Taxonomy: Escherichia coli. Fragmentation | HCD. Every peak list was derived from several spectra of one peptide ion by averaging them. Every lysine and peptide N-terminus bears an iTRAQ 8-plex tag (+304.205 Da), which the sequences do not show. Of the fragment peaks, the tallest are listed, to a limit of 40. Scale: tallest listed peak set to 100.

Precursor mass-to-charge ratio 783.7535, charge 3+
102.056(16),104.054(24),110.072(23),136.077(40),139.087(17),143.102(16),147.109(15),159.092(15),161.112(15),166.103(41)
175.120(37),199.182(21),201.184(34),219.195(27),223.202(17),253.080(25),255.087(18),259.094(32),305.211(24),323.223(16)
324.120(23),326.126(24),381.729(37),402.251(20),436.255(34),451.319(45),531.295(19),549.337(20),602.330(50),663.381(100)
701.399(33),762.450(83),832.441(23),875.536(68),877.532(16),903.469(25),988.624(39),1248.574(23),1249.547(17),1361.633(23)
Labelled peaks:
m/z 175.120: y_1+ +R
m/z 402.251: y_3+ +LN
m/z 531.295: y_4+ +E
m/z 602.330: y_5+ +A
m/z 701.399: y_6+ +V
m/z 832.441: y_7+ +M
m/z 903.469: y_8+ +A
m/z 1248.574: y_11+ +DDD
m/z 1361.633: y_12+ +I
m/z 436.255: b_1+ +M
m/z 549.337: b_2+ +I
m/z 663.381: b_3+ +N
m/z 762.450: b_4+ +V
m/z 875.536: b_5+ +L
m/z 988.624: b_6+ +I
m/z 102.056: imm. E
m/z 104.054: imm. M
m/z 305.211: intact tag
Leading candidate: MINVLIIDDDAMVAELNR
How sure: almost certain
Close rivals: none
Backbone bonds with an ion: 14 of 17
Protein: Transcriptional regulatory protein DcuR (dcuR, P0AD01)
Location: 1-18
Species: Escherichia coli
Order not shown by the fragments: L16-N17